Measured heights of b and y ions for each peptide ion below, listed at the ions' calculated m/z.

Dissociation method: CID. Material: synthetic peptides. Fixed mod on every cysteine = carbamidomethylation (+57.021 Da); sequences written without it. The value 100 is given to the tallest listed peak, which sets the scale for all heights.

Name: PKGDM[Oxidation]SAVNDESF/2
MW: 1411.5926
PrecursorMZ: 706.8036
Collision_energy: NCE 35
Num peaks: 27
226.155 6 b2
253.118 24 y2
283.176 2 b3
382.161 8 y3
398.203 19 b4
401.692 2 b8++
458.713 9 b9++
497.188 6 y4
516.227 68 b10++
545.239 24 b5
580.748 46 b11++
611.231 28 y5
624.264 74 b12++
632.271 18 b6
658.277 6 y12++
710.299 1 y6
781.336 5 y7
802.376 100 b8
868.368 7 y8
916.419 38 b9
1015.404 14 y9
1031.446 45 b10
1130.431 3 y10
1160.489 43 b11
1187.452 5 y11
1247.521 5 b12
1315.547 2 y12

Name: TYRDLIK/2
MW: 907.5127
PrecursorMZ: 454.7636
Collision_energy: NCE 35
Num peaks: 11
147.113 17 y1
260.197 5 y2
325.169 2 b5++
373.281 31 y3
404.240 3 y6++
421.219 2 b3
488.308 2 y4
536.246 49 b4
644.409 5 y5
649.330 26 b5
762.414 100 b6

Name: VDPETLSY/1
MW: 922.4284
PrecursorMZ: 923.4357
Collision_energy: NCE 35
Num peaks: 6
441.198 7 b4
483.245 4 y4
542.246 8 b5
655.330 100 b6
709.340 54 y6
742.362 56 b7

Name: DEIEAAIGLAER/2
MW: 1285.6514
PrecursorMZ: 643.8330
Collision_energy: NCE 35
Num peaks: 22
245.077 7 b2
304.162 13 y2
358.161 8 b3
375.199 25 y3
400.735 1 y8++
487.203 8 b4
488.283 25 y4
521.798 13 y10++
545.304 100 y5
558.241 12 b5
586.320 1 y11++
629.278 29 b6
658.388 33 y6
729.425 26 y7
742.362 63 b7
799.383 22 b8
800.462 32 y8
912.467 25 b9
929.505 26 y9
983.504 17 b10
1042.589 6 y10
1112.547 5 b11

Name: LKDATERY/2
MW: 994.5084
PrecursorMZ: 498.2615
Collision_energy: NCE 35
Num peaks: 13
242.186 16 b2
338.182 4 y2
357.213 8 b3
407.725 9 b7++
428.250 3 b4
441.719 33 y7++
467.225 9 y3
529.298 1 b5
568.273 11 y4
639.310 21 y5
658.341 2 b6
754.337 100 y6
882.432 1 y7